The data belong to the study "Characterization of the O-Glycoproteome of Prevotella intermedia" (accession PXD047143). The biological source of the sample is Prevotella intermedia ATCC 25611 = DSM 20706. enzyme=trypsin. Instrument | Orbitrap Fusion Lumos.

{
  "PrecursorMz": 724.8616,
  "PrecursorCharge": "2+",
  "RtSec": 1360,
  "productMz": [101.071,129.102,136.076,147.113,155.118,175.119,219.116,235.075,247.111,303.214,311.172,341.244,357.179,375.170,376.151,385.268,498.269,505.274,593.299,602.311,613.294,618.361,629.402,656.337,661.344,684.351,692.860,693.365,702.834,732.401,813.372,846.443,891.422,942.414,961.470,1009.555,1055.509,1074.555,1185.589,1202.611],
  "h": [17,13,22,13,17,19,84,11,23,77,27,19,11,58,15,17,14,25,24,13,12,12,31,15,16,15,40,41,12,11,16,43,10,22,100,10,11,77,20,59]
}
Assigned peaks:
175.12  y1 +R
303.21  y2 +K
505.27  y4 +SD
618.36  y5 +I
732.40  y6 +N
846.44  y7 +N
961.47  y8 +D
1074.56  y9 +I
1202.61  y10 +Q
247.11  b2 +M[Oxidation]V
375.17  b3 +Q
1185.59  y10-NH3
593.30  y10-NH3++
311.17  b3-CH4SO
219.12  a2
692.86  precursor-CH4SO++
357.18  int. QID
101.07  imm. Q
693.37  precursor-CH4SO++ 13C
Matches:
1. M[Oxidation]VQIDNNISDKR (prob. 99%)
Modifications: oxidation on M1 | Formula: C58H101N19O22S | Mass error: -0.2 ppm | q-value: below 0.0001 | Neutral mass: 1447.709 Da | Order not fixed by the main ion series: M1-V2, S9-D10